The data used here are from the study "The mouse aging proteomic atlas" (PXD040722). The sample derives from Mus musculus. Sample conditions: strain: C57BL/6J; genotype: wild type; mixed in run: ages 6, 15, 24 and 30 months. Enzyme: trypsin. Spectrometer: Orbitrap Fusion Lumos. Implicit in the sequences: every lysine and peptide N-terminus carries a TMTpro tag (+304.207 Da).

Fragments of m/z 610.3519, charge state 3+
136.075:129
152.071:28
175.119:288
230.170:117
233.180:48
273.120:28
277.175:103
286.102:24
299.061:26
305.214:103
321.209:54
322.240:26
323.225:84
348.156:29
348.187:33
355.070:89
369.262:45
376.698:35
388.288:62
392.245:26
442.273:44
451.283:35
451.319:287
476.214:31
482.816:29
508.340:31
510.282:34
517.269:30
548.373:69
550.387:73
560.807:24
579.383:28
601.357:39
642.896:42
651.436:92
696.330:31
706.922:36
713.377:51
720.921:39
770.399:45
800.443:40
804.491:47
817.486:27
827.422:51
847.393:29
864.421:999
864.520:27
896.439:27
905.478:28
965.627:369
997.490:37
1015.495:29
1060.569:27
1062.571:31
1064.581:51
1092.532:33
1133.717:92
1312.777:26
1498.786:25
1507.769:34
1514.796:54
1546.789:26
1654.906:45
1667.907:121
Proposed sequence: unknown
Precursor neutral mass: 1828.034 Da